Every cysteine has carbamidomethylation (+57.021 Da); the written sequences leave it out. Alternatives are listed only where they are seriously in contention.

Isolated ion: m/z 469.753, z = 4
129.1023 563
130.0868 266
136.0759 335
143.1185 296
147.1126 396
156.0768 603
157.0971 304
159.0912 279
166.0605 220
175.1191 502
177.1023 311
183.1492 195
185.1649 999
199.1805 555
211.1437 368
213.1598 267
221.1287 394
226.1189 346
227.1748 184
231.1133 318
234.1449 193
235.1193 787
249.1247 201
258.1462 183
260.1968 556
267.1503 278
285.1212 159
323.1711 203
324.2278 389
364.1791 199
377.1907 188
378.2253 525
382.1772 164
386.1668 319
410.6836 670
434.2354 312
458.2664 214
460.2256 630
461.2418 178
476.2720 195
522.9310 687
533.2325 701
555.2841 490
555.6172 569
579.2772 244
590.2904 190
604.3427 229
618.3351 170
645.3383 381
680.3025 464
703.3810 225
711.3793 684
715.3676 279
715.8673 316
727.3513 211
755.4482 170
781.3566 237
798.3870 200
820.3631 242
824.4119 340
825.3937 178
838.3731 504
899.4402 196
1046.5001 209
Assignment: IVPHAAIQFTAHEQWK 99%
PTMs: none
Formula: C88H130N24O22
Matched intensity: 33%
Cleavages seen: 10 of 15
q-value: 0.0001
Protein match: Mitochondrial coenzyme A transporter SLC25A42 (PSYICH_LOCUS8827, A0A9P0CZF1)
Protein positions: 91-106
Taxon: Psylliodes chrysocephalus
Matched peaks: 129.1023 y1-18, 130.0868 y1-17, 147.1126 y1, 159.0912 imm. W, 185.1649 a2, 213.1598 b2, 364.1791 y5^2, 377.1907 internal PHAA, 461.2418 y3, 522.9310 y13^3, 555.2841 y14^3, 555.6172 y14^3 13C, 579.2772 y9-17^2, 590.2904 y4, 618.3351 internal PHAAIQ, 715.3676 y12^2, 715.8673 y12^2 13C, 727.3513 y5, 781.3566 y6-17, 798.3870 y6, 899.4402 y7, 1046.5001 y8

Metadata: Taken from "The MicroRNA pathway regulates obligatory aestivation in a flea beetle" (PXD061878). The sample derives from Psylliodes chrysocephalus. Sample conditions: material: whole body, adult females (pool of 4). Digestion: trypsin. Note that the data were acquired on Q Exactive with HCD fragmentation.